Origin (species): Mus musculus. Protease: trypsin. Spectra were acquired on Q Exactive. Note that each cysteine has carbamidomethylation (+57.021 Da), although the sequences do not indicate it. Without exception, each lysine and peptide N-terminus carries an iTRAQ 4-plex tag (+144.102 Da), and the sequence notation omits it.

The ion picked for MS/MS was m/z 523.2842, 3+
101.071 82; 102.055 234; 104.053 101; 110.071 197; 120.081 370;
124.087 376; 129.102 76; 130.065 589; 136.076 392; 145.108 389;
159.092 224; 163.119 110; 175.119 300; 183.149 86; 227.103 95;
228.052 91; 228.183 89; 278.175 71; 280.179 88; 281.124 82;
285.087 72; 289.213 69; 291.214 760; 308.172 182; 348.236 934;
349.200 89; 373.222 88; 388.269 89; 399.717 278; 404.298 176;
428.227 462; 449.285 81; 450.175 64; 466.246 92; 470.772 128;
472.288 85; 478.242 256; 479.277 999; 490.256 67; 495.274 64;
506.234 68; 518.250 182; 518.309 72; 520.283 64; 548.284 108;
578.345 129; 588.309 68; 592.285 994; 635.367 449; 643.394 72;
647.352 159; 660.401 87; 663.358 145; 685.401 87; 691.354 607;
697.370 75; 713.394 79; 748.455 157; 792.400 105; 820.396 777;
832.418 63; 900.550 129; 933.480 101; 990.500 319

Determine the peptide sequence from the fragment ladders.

Precursor record: m/z 523.2842 | charge 3+ | neutral mass 1566.831 Da.

In the y series, reading runs from the C-terminus and begins at water plus a proton (19.018):
y1 291.214: +272.196 = K(+144.10)
y2 348.236: +57.022 = G
y3 479.277: +131.041 = M
y4 578.345: +99.068 = V
y5 635.367: +57.022 = G
y6 748.455: +113.088 = L/I
From the end of the y ladder to the whole peptide (MH+): 819.38 = an unresolved gap

Start at 1.007 (a proton) and follow the b series from the N-terminus:
b2 349.200: +348.193 = a mass that would fit F + G, after taking off the terminal +144.10
b3 478.242: +129.042 = E
b4 592.285: +114.043 = N
b5 691.354: +99.069 = V
b6 820.396: +129.042 = E
b7 933.480: +113.084 = L/I
b8 990.500: +57.020 = G

From these steps alone: [348.193]ENVELGVMGK. I and L are not distinguished.

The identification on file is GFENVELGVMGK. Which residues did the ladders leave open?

348.193 = (+144.10)-GF (calculated 348.192)
Its calculated mass is 1566.832 Da, and the precursor gives 1566.831.

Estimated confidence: 99%
Labelled peaks: 291.214 is y_1, 348.236 is y_2, 479.277 is y_3, 578.345 is y_4, 635.367 is y_5, 748.455 is y_6, 349.200 is b_2, 478.242 is b_3, 592.285 is b_4, 691.354 is b_5, 820.396 is b_6, 933.480 is b_7, 990.500 is b_8, 663.358 is a_5, 792.400 is a_6, 102.055 is Imm-E, 104.053 is Imm-M, 120.081 is Imm-F, 145.108 is intact tag